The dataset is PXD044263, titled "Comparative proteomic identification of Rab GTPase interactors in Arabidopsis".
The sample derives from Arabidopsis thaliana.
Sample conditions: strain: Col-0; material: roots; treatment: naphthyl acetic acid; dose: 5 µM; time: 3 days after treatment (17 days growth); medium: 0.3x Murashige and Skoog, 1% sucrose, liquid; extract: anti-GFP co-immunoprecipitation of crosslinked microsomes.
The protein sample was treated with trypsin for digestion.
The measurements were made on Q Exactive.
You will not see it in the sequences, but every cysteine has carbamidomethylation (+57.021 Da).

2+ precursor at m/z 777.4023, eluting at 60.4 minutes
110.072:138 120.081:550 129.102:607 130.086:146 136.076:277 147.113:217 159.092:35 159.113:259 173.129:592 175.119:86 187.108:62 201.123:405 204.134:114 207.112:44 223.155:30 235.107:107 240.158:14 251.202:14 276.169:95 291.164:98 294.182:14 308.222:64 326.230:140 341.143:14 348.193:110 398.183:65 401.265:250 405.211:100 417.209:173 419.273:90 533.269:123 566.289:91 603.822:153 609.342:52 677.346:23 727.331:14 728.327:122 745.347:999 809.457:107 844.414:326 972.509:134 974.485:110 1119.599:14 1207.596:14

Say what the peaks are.
120.081 → immonium F
129.102 → y1-H2O+
130.086 → y1-NH3+
147.113 → y1+
173.129 → a2+
187.108 → y2-NH3+
201.123 → b2+
204.134 → y2+
207.112 → FS-CO internal
235.107 → FS internal
276.169 → FK internal
291.164 → y3+
341.143 → PDQ internal
348.193 → b3+
405.211 → y4+
417.209 → b4-H2O+
533.269 → y5+
566.289 → b10-H2O++
677.346 → y12++
727.331 → y7-H2O+
728.327 → y7-NH3+
745.347 → y7+
809.457 → b7+
844.414 → y8+
972.509 → y9+

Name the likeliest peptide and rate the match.
SIFSFKVPDQNSGK
Confidence in the match: confident, 99%

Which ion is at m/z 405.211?
Peak at m/z 405.211, assigned y4+: the last 4 residues (NSGK), charge 1+.

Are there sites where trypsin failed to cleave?
The enzyme failed to cut after K6, giving a count of 1.